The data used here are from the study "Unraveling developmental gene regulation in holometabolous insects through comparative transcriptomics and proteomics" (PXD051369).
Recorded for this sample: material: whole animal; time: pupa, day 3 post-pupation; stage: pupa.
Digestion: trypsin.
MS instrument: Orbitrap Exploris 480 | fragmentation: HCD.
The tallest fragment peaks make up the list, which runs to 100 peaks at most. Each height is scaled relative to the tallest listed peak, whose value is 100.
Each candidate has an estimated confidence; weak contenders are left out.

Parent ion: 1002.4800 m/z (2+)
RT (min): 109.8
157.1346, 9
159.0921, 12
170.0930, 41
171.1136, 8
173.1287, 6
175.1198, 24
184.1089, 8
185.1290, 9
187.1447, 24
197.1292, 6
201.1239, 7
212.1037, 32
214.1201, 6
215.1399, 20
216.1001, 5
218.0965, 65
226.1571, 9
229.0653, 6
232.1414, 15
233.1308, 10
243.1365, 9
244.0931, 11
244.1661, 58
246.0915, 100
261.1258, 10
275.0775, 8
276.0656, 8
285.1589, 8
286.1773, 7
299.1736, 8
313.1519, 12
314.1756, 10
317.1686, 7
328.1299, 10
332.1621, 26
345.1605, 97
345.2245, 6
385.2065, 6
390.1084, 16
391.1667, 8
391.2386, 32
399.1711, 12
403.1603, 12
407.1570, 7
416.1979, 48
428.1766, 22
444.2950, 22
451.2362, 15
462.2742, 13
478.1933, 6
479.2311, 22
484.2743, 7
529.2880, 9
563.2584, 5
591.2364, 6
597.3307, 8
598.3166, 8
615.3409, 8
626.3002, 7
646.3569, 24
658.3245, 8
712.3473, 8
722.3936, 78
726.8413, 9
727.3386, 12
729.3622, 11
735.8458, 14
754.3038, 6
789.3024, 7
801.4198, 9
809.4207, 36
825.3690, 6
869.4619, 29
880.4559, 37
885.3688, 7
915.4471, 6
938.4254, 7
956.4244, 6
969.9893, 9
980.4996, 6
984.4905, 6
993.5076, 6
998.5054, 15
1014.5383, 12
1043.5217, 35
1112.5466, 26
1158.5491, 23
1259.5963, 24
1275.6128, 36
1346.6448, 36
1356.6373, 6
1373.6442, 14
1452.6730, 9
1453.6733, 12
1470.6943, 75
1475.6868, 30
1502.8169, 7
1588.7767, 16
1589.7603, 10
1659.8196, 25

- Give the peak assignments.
  y2 at 244.1661, y3 at 391.2386, y4 at 462.2742, y6 at 722.3936, y7 at 869.4619, y8 at 998.5054, y9 at 1112.5466, y10 at 1275.6128, y11 at 1346.6448, y12 at 1475.6868, y13 at 1588.7767, y14 at 1659.8196, b2 at 246.0915, b3 at 345.1605, b4 at 416.1979, b5 at 529.2880, b6 at 658.3245, b7 at 729.3622, y2-H2O at 226.1571, y8-H2O at 980.4996, b2-NH3 at 229.0653, b3-NH3 at 328.1299, b4-NH3 at 399.1711, b7-NH3 at 712.3473, a2 at 218.0965, a3 at 317.1686, AL-CO internal at 157.1346, VA internal at 171.1136, AL internal at 185.1290, LE-CO internal at 215.1399, NE-CO internal at 216.1001, PY-CO internal at 233.1308, LE internal at 243.1365, NE internal at 244.0931, PY internal at 261.1258, PYA internal at 332.1621, YNE internal at 407.1570, EAYN internal at 478.1933, FPYA internal at 479.2311

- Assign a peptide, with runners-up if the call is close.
  NMVALEAYNEFPYAFPK
Certainty: secure

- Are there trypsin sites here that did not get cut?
  The peptide contains none.